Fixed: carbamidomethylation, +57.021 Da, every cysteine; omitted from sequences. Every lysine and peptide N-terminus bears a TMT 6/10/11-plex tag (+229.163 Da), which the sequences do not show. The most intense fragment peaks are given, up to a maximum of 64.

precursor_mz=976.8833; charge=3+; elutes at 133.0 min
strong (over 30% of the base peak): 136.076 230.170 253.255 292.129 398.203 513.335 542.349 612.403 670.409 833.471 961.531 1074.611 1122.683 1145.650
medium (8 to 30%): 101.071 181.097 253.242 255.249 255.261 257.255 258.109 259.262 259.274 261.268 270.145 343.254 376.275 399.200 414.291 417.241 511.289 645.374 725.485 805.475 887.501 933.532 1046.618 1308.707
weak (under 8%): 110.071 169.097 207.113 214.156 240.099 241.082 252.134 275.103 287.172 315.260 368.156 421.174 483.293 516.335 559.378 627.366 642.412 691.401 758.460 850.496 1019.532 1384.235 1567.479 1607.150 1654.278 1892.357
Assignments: y1+ = 376.275, y2+ = 513.335, y3+ = 612.403, y4+ = 725.485, y8+ = 1122.683, b1+ = 343.254, b2+ = 414.291, b3+ = 542.349, b4+ = 670.409, b5+ = 833.471, b6+ = 961.531, b7+ = 1074.611, b8+ = 1145.650, b9+ = 1308.707, a1+ = 315.260, a4+ = 642.412, a5+ = 805.475, a6+ = 933.532, a7+ = 1046.618, internal QE-H2O = 240.099, internal PTA-H2O = 252.134, internal QE = 258.109, internal PTA = 270.145, internal QY = 292.129, internal PTAQ = 398.203, internal YQE = 421.174, internal PTAQI = 511.289, imm(Q) = 101.071, imm(H) = 110.071, imm(Y) = 136.076, tag ion = 230.170
Top hit: LAQQYQLAYQEQIPTAQIVHK (prob. 99%)
PTMs: only the fixed ones
Elemental formula: C128[13C]8H216N32[15N]2O37
Calculated monoisotopic mass: 2927.6275 Da
Precursor mass error: +0.2 ppm
Bonds covered: 14 of 20
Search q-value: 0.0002
Species: Mytilus galloprovincialis
Measured neutral mass: 2927.628 Da
Residues the ladder does not order: Q10-I13, P14-Q17

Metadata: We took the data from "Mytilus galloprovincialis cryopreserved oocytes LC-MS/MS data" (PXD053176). In terms of species, the sample is from Mytilus galloprovincialis. Experimental condition: material: oocytes; multiplexed conditions: seawater control, DMSO 1.5 M, ethylene glycol 1.5 M, each cryoprotectant with flash freezing or monitored slow freezing; fraction: 6. Peptides were generated by digestion with trypsin. Instrument for these spectra: LTQ Orbitrap Elite.